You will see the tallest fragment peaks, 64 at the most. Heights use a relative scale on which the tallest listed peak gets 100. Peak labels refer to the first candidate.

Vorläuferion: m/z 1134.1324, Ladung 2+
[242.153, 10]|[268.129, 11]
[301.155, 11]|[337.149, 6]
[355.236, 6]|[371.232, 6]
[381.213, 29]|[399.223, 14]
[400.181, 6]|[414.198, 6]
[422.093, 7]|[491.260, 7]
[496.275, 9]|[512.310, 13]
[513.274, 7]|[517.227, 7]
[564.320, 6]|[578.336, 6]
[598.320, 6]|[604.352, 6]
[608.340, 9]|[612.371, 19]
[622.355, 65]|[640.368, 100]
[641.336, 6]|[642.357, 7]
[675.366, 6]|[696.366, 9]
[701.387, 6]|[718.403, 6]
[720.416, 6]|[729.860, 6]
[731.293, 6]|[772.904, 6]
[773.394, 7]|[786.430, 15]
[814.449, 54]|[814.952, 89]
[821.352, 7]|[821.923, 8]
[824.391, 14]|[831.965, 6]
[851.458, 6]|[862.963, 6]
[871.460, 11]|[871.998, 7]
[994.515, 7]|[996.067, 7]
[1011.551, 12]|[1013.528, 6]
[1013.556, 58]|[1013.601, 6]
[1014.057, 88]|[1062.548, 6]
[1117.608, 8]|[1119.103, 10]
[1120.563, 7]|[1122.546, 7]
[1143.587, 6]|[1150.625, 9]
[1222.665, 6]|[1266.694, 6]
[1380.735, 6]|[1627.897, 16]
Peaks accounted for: b2 at 242.153, internal-PSTL at 399.223, internal-QPST at 414.198, internal-PSTLP at 496.275, y4 at 564.320, a6 at 612.371, b6-H2O at 622.355, b6 at 640.368, y14++ at 814.449, y14++ 13C at 814.952, y6 at 824.391, y8 at 994.515, y18++ at 1013.556, y18++ 13C at 1014.057, y9 at 1122.546, y14 at 1627.897
Candidate peptides:
* LQPSTLPPVLVQAVEMIFER (confidence 60%)
* LQPSTLPPVLVQAVEMLFER (confidence 30%)
Precursor neutral mass: 2266.250 Da

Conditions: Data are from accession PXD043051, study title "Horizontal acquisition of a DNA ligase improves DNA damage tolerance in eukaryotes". Derived from Adineta vaga. Sample details: material: whole animal soluble protein extract. Digestion enzyme: trypsin. Acquisition instrument: timsTOF Pro.